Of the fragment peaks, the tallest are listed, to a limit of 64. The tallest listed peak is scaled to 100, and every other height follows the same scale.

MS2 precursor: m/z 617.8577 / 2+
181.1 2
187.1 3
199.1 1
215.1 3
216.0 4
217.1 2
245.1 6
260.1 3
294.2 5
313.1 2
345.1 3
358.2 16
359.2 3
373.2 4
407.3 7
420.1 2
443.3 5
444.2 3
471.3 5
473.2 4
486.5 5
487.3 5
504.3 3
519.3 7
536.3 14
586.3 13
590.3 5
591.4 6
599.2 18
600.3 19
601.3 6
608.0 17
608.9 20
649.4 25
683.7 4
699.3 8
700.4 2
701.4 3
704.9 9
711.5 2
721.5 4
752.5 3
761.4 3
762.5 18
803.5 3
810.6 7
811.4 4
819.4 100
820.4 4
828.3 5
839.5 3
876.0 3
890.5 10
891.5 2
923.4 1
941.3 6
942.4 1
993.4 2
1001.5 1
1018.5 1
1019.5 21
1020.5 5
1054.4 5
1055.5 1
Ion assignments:
181.1  y1
294.2  y2
407.3  y3
536.3  y4
649.4  y5
762.5  y6
890.5  y7
1019.5  y8
216.0  b2
345.1  b3
473.2  b4
586.3  b5
699.3  b6
828.3  b7
941.3  b8
1054.4  b9
519.3  y4-NH3
199.1  b2-NH3
923.4  b8-H2O
608.9  precursor-H2O++
700.4  b6 13C
891.5  y7 13C
942.4  b8 13C
1020.5  y8 13C
1055.5  b9 13C
Possible sequences:
#1 SQEQILEILR[+6.0201] [high]
Mods: a heavy SILAC label on R10 | Explained intensity: 39% | Cleavages seen: 8 of 9 | Protein match: Nucleoprotein TPR (TPR, P12270) | Location: 1192-1201 | Taxon: Homo sapiens | Precursor neutral mass: 1233.701 Da | Residues whose order the peaks leave open: S1-Q2

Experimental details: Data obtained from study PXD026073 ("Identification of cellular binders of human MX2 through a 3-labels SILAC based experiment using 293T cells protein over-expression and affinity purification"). The analysed material came from Homo sapiens. The study searches for cellular proteins that bind the interferon-induced antiviral protein MX2 in human 293T cells. Tagged MX2, MX1, the MX2 R11-13A mutant, GFP or GFP fused to the MX2 amino-terminal domain, or empty vector were over-expressed in cells labelled by 3-plex SILAC, affinity purified, pooled and compared by binding protein ratios. Experimental condition: strain: 293T; material: cell lysate; extract: streptavidin affinity purification. Protease for the digest: trypsin. Measurements were performed with LTQ Orbitrap Velos as the instrument. MS2 resolution: low (0.5 m/z tolerance).